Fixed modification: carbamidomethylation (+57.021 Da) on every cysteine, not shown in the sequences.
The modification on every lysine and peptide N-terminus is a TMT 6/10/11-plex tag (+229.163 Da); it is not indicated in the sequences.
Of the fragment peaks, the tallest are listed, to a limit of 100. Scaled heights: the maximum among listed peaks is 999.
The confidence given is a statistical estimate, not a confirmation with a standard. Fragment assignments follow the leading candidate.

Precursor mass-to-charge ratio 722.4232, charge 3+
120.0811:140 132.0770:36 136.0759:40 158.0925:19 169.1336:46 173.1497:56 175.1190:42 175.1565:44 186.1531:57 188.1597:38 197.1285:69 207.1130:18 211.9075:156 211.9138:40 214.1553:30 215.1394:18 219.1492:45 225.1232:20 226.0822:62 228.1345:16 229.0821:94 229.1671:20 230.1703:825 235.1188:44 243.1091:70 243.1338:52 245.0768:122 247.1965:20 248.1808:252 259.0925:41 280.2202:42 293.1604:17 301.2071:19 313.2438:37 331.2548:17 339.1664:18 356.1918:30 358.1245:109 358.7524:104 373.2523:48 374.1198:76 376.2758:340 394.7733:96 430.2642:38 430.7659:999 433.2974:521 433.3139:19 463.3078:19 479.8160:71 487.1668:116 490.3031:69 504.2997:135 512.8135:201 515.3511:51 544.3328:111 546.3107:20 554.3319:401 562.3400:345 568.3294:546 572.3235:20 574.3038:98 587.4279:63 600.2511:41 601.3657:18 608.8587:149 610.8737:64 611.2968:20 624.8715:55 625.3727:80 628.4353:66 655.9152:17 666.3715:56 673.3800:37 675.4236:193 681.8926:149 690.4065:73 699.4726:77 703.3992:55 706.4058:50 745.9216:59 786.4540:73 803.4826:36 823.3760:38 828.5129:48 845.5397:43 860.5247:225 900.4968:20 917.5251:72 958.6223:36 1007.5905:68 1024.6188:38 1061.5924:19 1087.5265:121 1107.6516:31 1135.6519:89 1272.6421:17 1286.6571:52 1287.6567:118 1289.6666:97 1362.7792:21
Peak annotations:
y1 +K 376.2758
y2 +G 433.2974
y3 +E 562.3400
y4 +L 675.4236
y5 +Q 803.4826
y6 +N 917.5251
b1 +K 587.4279
b3^2+ +GT 373.2523
b4 +D 860.5247
b4^2+ 430.7659
b5 +F 1007.5905
b5^2+ 504.2997
b6 +Q 1135.6519
b6^2+ 568.3294
b7^2+ +L 624.8715
b8 +N 1362.7792
b8^2+ 681.8926
b9^2+ +Q 745.9216
y3-H2O 544.3328
y5-NH3 786.4540
y6-NH3 900.4968
b8-NH3^2+ 673.3800
a6 1107.6516
int. LE-CO 215.1394
int. LE-H2O 225.1232
int. LN 228.1345
int. NQ 243.1091
int. LE 243.1338
int. QLN 356.1918
immonium F 120.0811
cleaved tag 230.1703
b7^2+ M+1 625.3727
Sequence: KGTDFQLNQLEGK - 99%
Elemental formula: C88[13C]12H164N21[15N]3O28
Calculated mass: 2164.2461 Da
Mass error: +0.8 ppm
Intensity explained: 56%
Bonds covered: 11 of 12

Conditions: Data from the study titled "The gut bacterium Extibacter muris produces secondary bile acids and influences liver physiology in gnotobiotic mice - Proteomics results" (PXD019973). organism=Mus musculus. Mice were colonized from birth with the minimal microbiota Oligo-MM with or without Extibacter muris and fed a low-fat or high-fat diet for eight weeks. Liver proteomes were measured by TMT-labelled untargeted proteomics to assess the effect of E. muris colonization. The sample: material: liver. The enzyme used for digestion was trypsin. Acquisition instrument: Q Exactive HF.